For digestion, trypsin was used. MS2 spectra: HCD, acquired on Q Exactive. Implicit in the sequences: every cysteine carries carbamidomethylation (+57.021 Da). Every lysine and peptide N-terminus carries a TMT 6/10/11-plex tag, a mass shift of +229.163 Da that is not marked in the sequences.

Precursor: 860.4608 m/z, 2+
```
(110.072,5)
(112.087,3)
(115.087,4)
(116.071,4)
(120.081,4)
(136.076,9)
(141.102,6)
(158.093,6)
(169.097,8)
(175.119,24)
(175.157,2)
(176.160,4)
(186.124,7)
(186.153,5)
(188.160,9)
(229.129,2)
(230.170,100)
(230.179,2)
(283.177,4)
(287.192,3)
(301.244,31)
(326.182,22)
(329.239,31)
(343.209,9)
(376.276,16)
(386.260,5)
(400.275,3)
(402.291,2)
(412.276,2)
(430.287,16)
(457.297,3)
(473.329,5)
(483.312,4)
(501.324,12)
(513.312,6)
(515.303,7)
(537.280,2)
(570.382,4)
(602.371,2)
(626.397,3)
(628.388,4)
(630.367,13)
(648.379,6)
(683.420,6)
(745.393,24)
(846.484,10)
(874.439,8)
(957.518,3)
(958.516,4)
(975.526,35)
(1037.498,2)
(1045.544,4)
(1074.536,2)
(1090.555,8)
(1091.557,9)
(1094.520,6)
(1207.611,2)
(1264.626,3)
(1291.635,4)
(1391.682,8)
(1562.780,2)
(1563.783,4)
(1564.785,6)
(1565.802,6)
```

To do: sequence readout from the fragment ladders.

The precursor sits at m/z 860.4608 with charge 2+, so the neutral mass is 1718.907 Da.

The y ions, taken from the C-terminus, build up from water plus a proton (19.018):
y1 175.119: +156.101 = R
y3 343.209: +168.090 = maybe A + P; order not shown
y5 513.312: +170.103 = maybe A + V, or G + L/I; order not shown
y6 626.397: +113.085 = L/I
y7 683.420: +57.023 = G
y8 846.484: +163.064 = Y
y9 975.526: +129.042 = E
y10 1090.555: +115.029 = a gap consistent with D
y? 1391.682: +301.127 = a gap that this step does not resolve
Delta (MH+ - last y): 328.23 = V with the terminal +229.16

b ladder, read from the N-terminal end, beginning with a proton (1.007):
b1 329.239: +328.232 = V with the terminal +229.16
b2 430.287: +101.048 = T
b3 501.324: +71.037 = A
b4 630.367: +129.043 = E
b5 745.393: +115.026 = a gap consistent with D
b6 874.439: +129.046 = E
b7 1037.498: +163.059 = Y
b8 1094.520: +57.022 = G
b9 1207.611: +113.091 = L/I
b10 1264.626: +57.015 = G

Given the precursor mass, the b ion at 1264.626 and the y ion at 343.209 break bonds that are 113.09 apart: L/I

From these steps alone: VTAE[115.026]EYGLGL[168.090]R. L = Leu or Ile.

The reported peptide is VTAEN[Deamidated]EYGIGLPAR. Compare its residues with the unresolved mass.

The gap of 115.026 is N[Deamidated], calculated 115.027.
The gap of 168.090 is PA, calculated 168.090.
The peptide's calculated mass is 1718.904 Da.

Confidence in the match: 0.99
Annotation: 230.170 is whole tag, 975.526 is y9, 329.239 is b1, 301.244 is a1, 745.393 is b5, 175.119 is y1, 326.182 is y3-NH3, 430.287 is b2, 630.367 is b4, 501.324 is b3, 846.484 is y8, 1091.557 is y10 iso1, 343.209 is y3, 136.076 is imm Y, 169.097 is internal PA, 874.439 is b6, 1090.555 is y10, 1391.682 is y13, 683.420 is y7, 1094.520 is b8, 158.093 is y1-NH3, 513.312 is y5, 141.102 is internal PA-CO, 473.329 is a3, 483.312 is b3-H2O, 957.518 is y9-H2O, 1264.626 is b10, 112.087 is imm R-NH3, 626.397 is y6, 229.129 is y2-NH3, 402.291 is a2, 1037.498 is b7, 412.276 is b2-H2O, 602.371 is a4, 1207.611 is b9